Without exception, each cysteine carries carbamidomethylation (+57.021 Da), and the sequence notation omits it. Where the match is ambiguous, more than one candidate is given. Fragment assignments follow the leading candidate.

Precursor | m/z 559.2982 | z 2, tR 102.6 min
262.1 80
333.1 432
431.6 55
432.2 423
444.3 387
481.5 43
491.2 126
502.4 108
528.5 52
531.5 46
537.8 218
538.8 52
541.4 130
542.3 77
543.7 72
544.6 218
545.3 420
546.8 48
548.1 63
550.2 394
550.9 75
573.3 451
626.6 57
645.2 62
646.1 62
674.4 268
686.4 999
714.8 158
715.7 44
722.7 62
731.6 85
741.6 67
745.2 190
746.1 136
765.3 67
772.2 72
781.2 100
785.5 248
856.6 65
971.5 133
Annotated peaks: 444.3 = y4+, 573.3 = y5+, 686.4 = y6+, 785.5 = y7+, 856.6 = y8+, 502.4 = y9++, 262.1 = b2+, 333.1 = b3+, 432.2 = b4+, 545.3 = b5+, 674.4 = b6+, 971.5 = b9+, 550.2 = prec-H2O++
Candidate: (carb)-AFAVIEPAEK
Confidence: 0.90
Not ruled out: none
Formula: C51H80N12O16
Calculated mass: 1116.5815 Da
Matched intensity: 64%
Bond coverage: 7 of 9
Protein match: Surfactin synthase subunit 1 (srfAA, P27206)
Position in protein: 1049-1058
Species: Bacillus subtilis
Neutral mass: 1116.582 Da
Residues the ladder does not order: P7-E9

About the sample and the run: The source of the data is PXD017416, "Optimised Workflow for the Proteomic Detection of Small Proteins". The material is from Bacillus subtilis subsp. subtilis str. 168. Experimental condition: strain: 168 trp+; material: cells; extract: Lys-C digest; method: LTQ Orbitrap Elite, CID. Ions fragmented via CID. Expect fragment mass errors of up to 0.5 m/z.